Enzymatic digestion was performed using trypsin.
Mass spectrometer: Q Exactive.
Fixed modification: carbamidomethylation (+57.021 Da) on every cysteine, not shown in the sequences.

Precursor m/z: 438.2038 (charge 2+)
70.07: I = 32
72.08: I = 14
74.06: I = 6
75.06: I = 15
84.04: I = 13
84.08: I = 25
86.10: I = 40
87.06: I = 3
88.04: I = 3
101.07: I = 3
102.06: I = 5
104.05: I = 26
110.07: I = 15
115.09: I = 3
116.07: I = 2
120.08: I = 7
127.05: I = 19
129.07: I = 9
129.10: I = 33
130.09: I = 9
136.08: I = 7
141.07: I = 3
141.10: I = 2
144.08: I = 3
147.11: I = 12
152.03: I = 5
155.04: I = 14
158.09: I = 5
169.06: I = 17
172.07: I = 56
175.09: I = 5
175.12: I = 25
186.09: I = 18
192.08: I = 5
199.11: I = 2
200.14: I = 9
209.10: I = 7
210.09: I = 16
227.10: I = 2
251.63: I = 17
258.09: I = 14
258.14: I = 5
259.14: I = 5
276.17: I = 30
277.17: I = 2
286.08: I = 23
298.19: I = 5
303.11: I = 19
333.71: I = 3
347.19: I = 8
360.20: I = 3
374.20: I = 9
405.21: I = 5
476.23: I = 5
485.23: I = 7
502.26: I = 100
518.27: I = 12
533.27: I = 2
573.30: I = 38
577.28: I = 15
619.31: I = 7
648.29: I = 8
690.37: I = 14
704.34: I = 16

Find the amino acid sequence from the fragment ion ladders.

The precursor appears at m/z 438.2038 with charge 2+; its neutral mass is 874.393 Da.

The y ladder begins at 19.018 (water plus a proton) and is read from the C-terminus:
y1 175.12: +156.10 = R
y2 276.17: +101.05 = T
y3 405.21: +129.04 = E
y4 502.26: +97.05 = P
y5 573.30: +71.04 = A
y6 704.34: +131.04 = M
Going from the last y ion to the whole peptide (MH+): 171.06 = a gap that may be G + N (this step gives no order)

Start at 1.007 (a proton) and follow the b series from the N-terminus:
b2 172.07: +171.06 = a gap that may be G + N (this step gives no order)
b3 303.11: +131.04 = M

Together the steps give <gap 171.06>MAPETR, with each open stretch written as its mass.

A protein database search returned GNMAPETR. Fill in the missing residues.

171.06: GN, 171.064 by calculation
Peptide mass: 874.397 Da (calculated).

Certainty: 0.99
Matched peaks: 502.26: y4 | 172.07: b2 | 573.30: y5 | 70.07: imm P | 276.17: y2 | 104.05: imm M | 175.12: y1 | 286.08: b3-17 | 303.11: b3 | 251.63: y4^2+ | 704.34: y6 | 155.04: b2-17 | 84.04: imm E-18 | 485.23: y4-17 | 74.06: imm T | 405.21: y3 | 102.06: imm E | 259.14: y2-17 | 158.09: y1-17 | 87.06: imm N | 144.08: a2 | 227.10: internal PE | 199.11: internal PE-28